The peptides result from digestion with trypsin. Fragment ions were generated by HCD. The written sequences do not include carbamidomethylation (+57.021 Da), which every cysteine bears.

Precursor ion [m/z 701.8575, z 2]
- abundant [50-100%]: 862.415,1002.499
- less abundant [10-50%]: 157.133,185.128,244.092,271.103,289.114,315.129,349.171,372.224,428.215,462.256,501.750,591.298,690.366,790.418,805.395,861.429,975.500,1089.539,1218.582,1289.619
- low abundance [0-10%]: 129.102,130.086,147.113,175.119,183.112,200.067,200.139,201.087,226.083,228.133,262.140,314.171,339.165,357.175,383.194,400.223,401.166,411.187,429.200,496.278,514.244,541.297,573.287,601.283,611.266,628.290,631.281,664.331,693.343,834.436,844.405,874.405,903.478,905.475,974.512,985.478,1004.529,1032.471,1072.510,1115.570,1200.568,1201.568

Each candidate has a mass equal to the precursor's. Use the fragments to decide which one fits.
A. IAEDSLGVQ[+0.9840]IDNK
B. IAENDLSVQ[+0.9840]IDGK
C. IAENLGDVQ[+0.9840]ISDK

Candidate C, IAENLGDVQ[+0.9840]ISDK.

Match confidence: 0.99
Labelled peaks: y_8 (862.415), b_2 (185.128), y_10 (1089.539), y_9 (975.500), y_3 (349.171), y_11 (1218.582), a_2 (157.133), y_12 (1289.619), y_4 (462.256), y_6 (690.366), y_5 (591.298), b_4 (428.215), y_7 (805.395), int AEN (315.129), int EN (244.092), int AE (201.087), y_11-NH3 (1201.568), b_3 (314.171), y_1 (147.113), y_11-H2O (1200.568), b_5 (541.297), int GDVQ[+0.9840] (401.166), y_2 (262.140), y_1-H2O (129.102), int NL-CO (200.139), b_4-NH3 (411.187), int EN-H2O (226.083), int ENL (357.175), int NL (228.133), precursor-NH3^2 (693.343), y_5-H2O (573.287), y_1-NH3 (130.086), y_8-H2O (844.405), int ENL-H2O (339.165), y_11-NH3^2 (601.283), y_10-NH3 (1072.510)